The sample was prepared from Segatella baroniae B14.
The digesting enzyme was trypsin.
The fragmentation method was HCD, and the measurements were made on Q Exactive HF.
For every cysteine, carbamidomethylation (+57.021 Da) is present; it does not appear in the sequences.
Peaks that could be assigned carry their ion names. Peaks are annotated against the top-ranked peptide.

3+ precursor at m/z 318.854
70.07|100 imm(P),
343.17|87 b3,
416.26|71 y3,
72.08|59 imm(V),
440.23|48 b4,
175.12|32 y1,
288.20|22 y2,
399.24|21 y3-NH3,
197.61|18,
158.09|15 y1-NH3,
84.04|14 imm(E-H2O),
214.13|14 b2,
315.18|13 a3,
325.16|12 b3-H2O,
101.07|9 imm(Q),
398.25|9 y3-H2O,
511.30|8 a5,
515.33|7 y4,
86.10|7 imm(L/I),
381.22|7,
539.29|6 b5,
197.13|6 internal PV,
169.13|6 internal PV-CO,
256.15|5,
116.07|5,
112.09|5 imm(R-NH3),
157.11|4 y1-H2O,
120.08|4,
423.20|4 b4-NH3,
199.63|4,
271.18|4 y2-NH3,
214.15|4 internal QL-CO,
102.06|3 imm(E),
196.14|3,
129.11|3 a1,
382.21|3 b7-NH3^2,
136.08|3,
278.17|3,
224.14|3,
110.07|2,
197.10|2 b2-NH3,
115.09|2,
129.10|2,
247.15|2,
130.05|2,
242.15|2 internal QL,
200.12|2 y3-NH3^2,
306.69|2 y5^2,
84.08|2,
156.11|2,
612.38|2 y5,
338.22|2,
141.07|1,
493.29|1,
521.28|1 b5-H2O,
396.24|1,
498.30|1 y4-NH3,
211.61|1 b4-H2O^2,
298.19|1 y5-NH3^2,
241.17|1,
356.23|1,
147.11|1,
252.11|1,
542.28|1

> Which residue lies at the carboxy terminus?
R (arginine).

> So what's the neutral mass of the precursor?
That works out to 953.540 Da: (m/z − 1.00728) × 3.

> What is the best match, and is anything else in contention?
RGEPVQLR
Conf.: 99%

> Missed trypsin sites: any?
Yes: after R1 (1 in all).

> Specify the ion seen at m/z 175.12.
The identity of the m/z 175.12 peak is y1: the last residue (R), charge 1+.

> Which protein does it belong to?
Peptidyl-prolyl cis-trans isomerase (PBR_0549, D8DZT4), residues 227 to 234.

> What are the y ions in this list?
y1, y2, y3, y4 and y5.